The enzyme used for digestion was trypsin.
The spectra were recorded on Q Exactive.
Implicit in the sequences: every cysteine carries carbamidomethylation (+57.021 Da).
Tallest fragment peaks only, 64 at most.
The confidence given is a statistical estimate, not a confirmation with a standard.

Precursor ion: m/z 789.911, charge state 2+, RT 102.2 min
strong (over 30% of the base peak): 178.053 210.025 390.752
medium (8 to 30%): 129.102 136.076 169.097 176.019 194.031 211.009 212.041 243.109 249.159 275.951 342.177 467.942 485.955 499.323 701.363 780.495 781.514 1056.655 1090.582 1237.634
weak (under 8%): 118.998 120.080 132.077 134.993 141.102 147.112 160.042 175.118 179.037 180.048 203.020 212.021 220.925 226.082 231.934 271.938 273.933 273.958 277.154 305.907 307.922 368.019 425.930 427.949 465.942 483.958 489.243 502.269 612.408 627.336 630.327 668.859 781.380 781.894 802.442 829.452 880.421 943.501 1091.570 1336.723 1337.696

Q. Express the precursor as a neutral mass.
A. Computed: 1577.807 Da. Method: (m/z − 1.00728) × 2.

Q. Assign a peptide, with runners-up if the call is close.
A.
1. NQVFFNKAQVNNR | 99%

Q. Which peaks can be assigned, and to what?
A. y1 at 175.12, y4 at 502.27, y5 at 630.33, y6 at 701.36, y7 at 829.45, y8 at 943.50, y9 at 1090.58, y10 at 1237.63, y11 at 1336.72, y11^2 at 668.86, b2 at 243.11, b3 at 342.18, b4 at 489.24, b2-NH3 at 226.08, F immonium at 120.08

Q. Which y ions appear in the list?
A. y1, y4, y5, y6, y7, y8, y9, y10 and y11.